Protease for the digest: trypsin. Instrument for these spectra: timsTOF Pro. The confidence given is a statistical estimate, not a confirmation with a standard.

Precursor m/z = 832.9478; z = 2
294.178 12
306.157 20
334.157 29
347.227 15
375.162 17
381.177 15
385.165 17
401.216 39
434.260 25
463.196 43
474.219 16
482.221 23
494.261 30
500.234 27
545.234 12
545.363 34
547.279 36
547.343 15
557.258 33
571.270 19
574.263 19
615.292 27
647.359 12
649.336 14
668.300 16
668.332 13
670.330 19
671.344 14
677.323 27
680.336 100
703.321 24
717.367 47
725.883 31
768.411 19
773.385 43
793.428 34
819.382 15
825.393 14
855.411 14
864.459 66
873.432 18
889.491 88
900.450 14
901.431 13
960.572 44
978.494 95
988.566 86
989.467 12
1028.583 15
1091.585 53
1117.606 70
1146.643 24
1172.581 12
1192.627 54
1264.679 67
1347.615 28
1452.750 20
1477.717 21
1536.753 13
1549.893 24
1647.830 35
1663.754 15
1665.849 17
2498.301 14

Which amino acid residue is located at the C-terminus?
K (lysine).

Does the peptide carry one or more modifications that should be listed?
Nope.

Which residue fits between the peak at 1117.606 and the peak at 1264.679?
Taking the difference yields 147.073, in agreement with phenylalanine (F), residue mass 147.068.

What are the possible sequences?
TLWFEVNTEVVSLK
Confidence in the match: 99%

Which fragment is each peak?
347.227 (y3) | 401.216 (b3) | 463.196 (int(WFE)) | 545.363 (y5) | 649.336 (a5) | 677.323 (b5) | 717.367 (y12-NH3^2+) | 725.883 (y12^2+) | 889.491 (y8) | 988.566 (y9) | 1117.606 (y10) | 1264.679 (y11)
Likely interfering peptide: VASSETINAIWAEFK (2+), giving 294.178 (y2) | 474.219 (b5) | 494.261 (y4) | 680.336 (y5) | 864.459 (y7) | 873.432 (b9) | 978.494 (y8) | 1091.585 (y9) | 1172.581 (b11) | 1192.627 (y10)